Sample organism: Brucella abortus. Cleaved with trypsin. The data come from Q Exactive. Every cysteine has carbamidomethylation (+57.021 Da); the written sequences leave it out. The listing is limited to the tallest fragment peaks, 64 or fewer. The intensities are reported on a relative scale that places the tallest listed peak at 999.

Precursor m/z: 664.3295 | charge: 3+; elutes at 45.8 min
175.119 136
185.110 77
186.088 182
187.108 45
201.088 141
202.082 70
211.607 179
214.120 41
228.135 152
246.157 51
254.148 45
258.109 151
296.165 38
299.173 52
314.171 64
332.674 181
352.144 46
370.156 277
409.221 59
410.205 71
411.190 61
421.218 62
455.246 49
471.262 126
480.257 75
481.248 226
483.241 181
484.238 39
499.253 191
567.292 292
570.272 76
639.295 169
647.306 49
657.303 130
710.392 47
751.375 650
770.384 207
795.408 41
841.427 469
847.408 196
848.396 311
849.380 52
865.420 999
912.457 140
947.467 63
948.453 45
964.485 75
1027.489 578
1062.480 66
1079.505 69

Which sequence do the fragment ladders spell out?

The precursor is at m/z 664.3295, its charge is 3+, and its neutral mass is 1989.967 Da.

The y series goes from the C-terminus, and its starting value is water plus a proton (19.018):
y1 175.119: +156.101 = R
y2 246.157: +71.038 = A
y3 409.221: +163.064 = Y
y4 480.257: +71.036 = A
y5 567.292: +87.035 = S
y7 751.375: +184.083 = a gap that could be P + S
y8 865.420: +114.045 = N
y9 964.485: +99.065 = V
y10 1079.505: +115.020 = D
Delta mass, final y ion to intact peptide (MH+): 911.47 = a stretch of undetermined residues

The b-ion series, read from the N-terminus, with a start of 1.007 (one proton):
b(n) 370.156: +369.149 = a stretch of undetermined residues
b(n) 483.241: +113.085 = L/I
b(n) 570.272: +87.031 = S
b(n) 657.303: +87.031 = S
b(n) 770.384: +113.081 = L/I
b(n) 841.427: +71.043 = A
b(n) 912.457: +71.030 = A
b(n) 1027.489: +115.032 = D

Together the steps give <369.149>LSSLAADVN<184.083>SAYAR, with each open stretch written as its mass. L is written for L/I.

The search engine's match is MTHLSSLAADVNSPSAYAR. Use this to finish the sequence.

MTH weighs 369.147, for the gap of 369.149.
SP weighs 184.085, for the gap of 184.083.
Total: 1989.958 Da calculated, 1989.967 Da from the precursor.

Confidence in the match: 99%
Interpreted peaks: y8 at 865.420; y7 at 751.375; b10 at 1027.489; b8 at 841.427; y8-NH3 at 848.396; y5 at 567.292; b3 at 370.156; b7 at 770.384; y8-H2O at 847.408; b4 at 483.241; y6++ at 332.674; b6-H2O at 639.295; AAD internal at 258.109; b9 at 912.457; y1 at 175.119; b6 at 657.303; b5 at 570.272; y4 at 480.257; y9 at 964.485; NS internal at 202.082; y10 at 1079.505; y10-NH3 at 1062.480; y9-NH3 at 947.467; b8++ at 421.218; y3 at 409.221; y2 at 246.157; a4 at 455.246; b3-H2O at 352.144; VN internal at 214.120